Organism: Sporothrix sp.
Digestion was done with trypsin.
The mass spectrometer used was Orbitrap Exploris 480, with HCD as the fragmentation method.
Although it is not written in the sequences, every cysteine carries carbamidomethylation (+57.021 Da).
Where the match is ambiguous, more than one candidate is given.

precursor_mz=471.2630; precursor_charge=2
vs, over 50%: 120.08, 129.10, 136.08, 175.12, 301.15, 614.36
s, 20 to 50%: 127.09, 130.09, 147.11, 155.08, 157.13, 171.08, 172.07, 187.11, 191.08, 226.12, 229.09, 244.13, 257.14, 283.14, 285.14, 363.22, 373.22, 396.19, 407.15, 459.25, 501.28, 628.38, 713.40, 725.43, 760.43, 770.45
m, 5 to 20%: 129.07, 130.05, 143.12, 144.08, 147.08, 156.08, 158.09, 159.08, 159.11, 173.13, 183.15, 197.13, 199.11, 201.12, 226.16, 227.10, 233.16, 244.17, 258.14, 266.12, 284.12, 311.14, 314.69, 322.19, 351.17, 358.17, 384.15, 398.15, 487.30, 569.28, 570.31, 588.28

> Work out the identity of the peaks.
| m/z | ion |
|---|---|
| 144.08 | a1 |
| 158.09 | y1-NH3 |
| 172.07 | b1 |
| 175.12 | y1 |
| 229.09 | b2 |
| 311.14 | b3-NH3 |
| 373.22 | y3 |
| 501.28 | y4 |
| 614.36 | y5 |
| 770.45 | y7 |

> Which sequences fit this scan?
  (carb)-QGVLQPTR (good, 85%)
  anything else (speculative, 15%)

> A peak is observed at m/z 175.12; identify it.
The m/z 175.12 peak is y1, meaning the last residue (R), charge 1+.

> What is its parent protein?
40S ribosomal protein S6 (RPS6, A0ABP0B6W6, Sporothrix eucalyptigena), residues 65 to 72; the same sequence is also encoded elsewhere (other genes: 1).

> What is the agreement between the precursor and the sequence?
Theoretical m/z = 471.2618, thus error = +2.6 ppm.

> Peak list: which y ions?
y1, y3, y4, y5 and y7.